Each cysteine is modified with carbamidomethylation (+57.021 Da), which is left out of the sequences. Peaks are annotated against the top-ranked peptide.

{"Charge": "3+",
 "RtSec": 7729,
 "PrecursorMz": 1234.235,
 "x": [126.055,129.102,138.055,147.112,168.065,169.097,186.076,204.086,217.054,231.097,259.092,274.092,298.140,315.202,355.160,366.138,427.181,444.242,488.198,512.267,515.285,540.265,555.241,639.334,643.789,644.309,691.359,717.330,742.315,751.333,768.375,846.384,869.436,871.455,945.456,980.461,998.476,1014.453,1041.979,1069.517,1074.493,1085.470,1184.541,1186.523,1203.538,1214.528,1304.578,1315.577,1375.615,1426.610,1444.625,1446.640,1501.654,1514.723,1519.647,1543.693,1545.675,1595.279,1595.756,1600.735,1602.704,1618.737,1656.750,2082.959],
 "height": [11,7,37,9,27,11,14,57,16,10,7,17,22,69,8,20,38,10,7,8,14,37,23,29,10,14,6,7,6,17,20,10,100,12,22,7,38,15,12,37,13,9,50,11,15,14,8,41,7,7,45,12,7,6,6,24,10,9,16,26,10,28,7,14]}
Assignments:
147.112 y1 +K
315.202 y3 +PA
444.242 y4 +E
515.285 y5 +A
869.436 y8 +PQE
998.476 y9 +E
1069.517 y10 +A
1184.541 y11 +D
1315.577 y12 +M
1444.625 y13 +E
1543.693 y14 +V
1656.750 y15 +L
2082.959 y19
1041.979 y19++
231.097 b2 +TE
488.198 b4 +EQ
717.330 b6 +KT
846.384 b7 +E
945.456 b8 +V
1074.493 b9 +E
1203.538 b10 +E
1304.578 b11 +T
1375.615 b12 +A
1618.737 b15 +GSV
129.102 y1-H2O
980.461 y9-H2O
1426.610 y13-H2O
1186.523 b10-NH3
643.789 b11-H2O++
1501.654 b14-H2O
751.333 b14-H2O++
1600.735 b15-H2O
1014.453 b19-NH3++
169.097 internal PA
259.092 internal EE
298.140 internal PAE
355.160 internal EPQ
427.181 internal PAEE
540.265 internal PAEEL
555.241 internal PQEAE
639.334 internal PAEELV
Best match: TEEQKTEVEETAGSVPAEELVEMDAEPQEAEPAK
P(correct): 99%
Modifications: none
Molecular formula: C154H246N38O65S
Calculated monoisotopic mass: 3699.6833 Da
Intensity explained: 71%
Residues the ladder does not order: T1-E2, E3-Q4, K5-T6, G13-V15, P16-E19, P27-E29, P32-A33

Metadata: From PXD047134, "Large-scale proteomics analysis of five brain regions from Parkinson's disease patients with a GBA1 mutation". Taxon: Homo sapiens. Recorded for this sample: material: brain tissue; clinical group: idiopathic Parkinson's disease. The protease here was trypsin. Fragmentation was carried out by HCD, with Q Exactive HF as the instrument.